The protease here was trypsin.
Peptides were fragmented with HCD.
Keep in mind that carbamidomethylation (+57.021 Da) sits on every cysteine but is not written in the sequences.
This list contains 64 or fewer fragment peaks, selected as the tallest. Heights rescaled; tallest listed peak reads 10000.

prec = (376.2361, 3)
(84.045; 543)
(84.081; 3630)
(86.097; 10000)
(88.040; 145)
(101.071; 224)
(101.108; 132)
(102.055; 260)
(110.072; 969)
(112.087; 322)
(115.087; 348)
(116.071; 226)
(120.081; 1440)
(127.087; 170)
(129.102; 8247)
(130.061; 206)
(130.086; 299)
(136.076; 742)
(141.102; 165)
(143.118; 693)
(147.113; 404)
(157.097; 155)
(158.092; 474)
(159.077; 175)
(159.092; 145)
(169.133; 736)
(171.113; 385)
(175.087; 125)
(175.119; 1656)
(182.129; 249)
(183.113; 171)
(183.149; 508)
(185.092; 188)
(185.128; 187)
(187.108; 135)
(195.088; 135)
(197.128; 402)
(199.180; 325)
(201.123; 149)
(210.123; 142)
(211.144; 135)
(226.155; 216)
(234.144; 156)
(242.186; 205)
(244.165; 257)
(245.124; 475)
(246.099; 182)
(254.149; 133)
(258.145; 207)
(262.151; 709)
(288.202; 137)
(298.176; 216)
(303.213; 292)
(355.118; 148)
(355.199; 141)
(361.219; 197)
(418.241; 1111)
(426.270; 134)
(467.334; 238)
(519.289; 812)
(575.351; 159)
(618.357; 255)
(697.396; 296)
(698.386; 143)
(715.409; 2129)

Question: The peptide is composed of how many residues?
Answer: The peptide has 11 residues.

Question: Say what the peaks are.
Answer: 175.119 y1; 262.151 y2; 361.219 y3; 418.241 y4; 519.289 y5; 618.357 y6; 715.409 y7; 171.113 b2; 158.092 y1-NH3; 245.124 y2-NH3; 697.396 y7-H2O; 698.386 y7-NH3; 143.118 a2; 129.102 int. GV-CO; 157.097 int. GV; 159.077 int. TG; 169.133 int. PV-CO; 183.113 int. VT-H2O; 187.108 int. VS; 197.128 int. PV; 201.123 int. VT; 226.155 int. KP; 242.186 int. LK; 258.145 int. VTG; 298.176 int. PVT; 355.199 int. PVTG; 426.270 int. KPVT; 84.081 imm K-NH3; 86.097 imm L/I; 101.108 imm K; 112.087 imm R-NH3

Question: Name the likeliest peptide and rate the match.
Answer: LGLKPVTGVSR [99%]

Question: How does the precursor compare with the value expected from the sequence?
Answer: Calculated m/z 376.2363 implies an error of -0.5 ppm.

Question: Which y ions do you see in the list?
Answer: y1, y2, y3, y4, y5, y6 and y7.

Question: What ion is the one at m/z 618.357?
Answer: That peak, m/z 618.357, is y6: the last 6 residues (VTGVSR), charge 1+.

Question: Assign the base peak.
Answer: m/z 86.097 is imm L/I: the immonium ion of leucine or isoleucine.